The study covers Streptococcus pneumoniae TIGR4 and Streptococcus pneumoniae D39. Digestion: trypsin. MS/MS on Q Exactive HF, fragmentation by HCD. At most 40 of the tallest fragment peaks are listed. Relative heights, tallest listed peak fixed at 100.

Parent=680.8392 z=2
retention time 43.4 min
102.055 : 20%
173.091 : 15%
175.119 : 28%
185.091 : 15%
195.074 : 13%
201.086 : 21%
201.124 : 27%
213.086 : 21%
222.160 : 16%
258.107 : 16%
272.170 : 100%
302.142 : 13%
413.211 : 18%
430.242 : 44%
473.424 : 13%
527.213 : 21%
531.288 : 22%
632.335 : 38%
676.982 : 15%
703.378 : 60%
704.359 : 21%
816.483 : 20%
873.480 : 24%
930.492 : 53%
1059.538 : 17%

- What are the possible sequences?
  ETAEGGLATTPTGR
Reliability: very strong, 99%
Alternative assignments: none in contention

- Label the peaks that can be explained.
  175.119: y(1) +R
430.242: y(4) +PTG
531.288: y(5) +T
632.335: y(6) +T
703.378: y(7) +A
873.480: y(9) +GL
930.492: y(10) +G
1059.538: y(11) +E
413.211: y(4)-NH3
213.086: b(2)-H2O
527.213: b(6)-H2O
102.055: a(1)
173.091: int TA
201.086: int AE
258.107: int AEG

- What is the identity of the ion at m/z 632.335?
  mz=632.335; ion=y(6); description=the last 6 residues (TTPTGR), charge 1+

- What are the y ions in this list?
  y1, y4, y5, y6, y7, y9, y10 and y11.